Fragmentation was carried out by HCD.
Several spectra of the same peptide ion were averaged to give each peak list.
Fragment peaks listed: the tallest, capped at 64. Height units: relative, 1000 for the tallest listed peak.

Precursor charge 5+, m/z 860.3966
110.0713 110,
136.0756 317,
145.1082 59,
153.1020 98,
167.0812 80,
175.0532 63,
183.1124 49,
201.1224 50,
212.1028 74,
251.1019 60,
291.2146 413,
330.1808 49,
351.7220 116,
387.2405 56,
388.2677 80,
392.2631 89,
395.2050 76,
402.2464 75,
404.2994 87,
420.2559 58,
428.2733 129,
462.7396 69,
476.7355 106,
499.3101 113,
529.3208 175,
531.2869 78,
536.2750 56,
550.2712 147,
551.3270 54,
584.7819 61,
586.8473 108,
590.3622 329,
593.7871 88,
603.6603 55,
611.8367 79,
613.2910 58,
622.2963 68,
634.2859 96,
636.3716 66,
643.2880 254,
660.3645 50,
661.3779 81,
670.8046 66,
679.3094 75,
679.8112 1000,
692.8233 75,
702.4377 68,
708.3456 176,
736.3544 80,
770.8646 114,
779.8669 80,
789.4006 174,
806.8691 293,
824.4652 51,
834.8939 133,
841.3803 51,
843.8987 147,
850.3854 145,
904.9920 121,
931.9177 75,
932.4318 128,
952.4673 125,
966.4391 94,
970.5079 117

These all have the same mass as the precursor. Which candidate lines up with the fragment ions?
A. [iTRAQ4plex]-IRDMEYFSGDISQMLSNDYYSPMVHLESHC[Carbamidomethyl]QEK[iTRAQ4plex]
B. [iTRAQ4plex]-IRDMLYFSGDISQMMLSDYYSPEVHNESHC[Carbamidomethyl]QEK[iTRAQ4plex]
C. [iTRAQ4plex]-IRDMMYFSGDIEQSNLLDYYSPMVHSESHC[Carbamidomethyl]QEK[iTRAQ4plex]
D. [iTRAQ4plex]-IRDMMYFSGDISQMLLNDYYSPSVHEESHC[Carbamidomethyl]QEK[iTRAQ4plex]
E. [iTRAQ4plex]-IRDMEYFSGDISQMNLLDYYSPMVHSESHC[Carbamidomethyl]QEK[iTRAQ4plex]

Option E, [iTRAQ4plex]-IRDMEYFSGDISQMNLLDYYSPMVHSESHC[Carbamidomethyl]QEK[iTRAQ4plex].

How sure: 99%
Ions assigned:
110.0713  imm H
136.0756  imm Y
145.1082  intact tag
183.1124  int. IS-H2O
201.1224  int. IS
251.1019  int. YS
291.2146  y(1)
395.2050  b(5)²⁺
402.2464  y(2)-H2O
420.2559  y(2)
476.7355  b(6)²⁺
529.3208  b(3)
531.2869  y(3)-NH3
550.2712  b(7)²⁺
584.7819  b(8)-H2O²⁺
593.7871  b(8)²⁺
613.2910  b(9)-H2O²⁺
622.2963  b(9)²⁺
634.2859  y(9)-H2O²⁺
643.2880  y(9)²⁺
660.3645  b(4)
670.8046  b(10)-H2O²⁺
679.8112  b(10)²⁺
692.8233  y(10)²⁺
708.3456  y(4)
736.3544  b(11)²⁺
770.8646  b(12)-H2O²⁺
779.8669  b(12)²⁺
789.4006  b(5)
806.8691  y(12)²⁺
834.8939  b(13)-H2O²⁺
841.3803  y(13)-H2O²⁺
843.8987  b(13)²⁺
850.3854  y(13)²⁺
931.9177  y(14)²⁺
932.4318  y(6)
952.4673  b(6)
966.4391  b(15)²⁺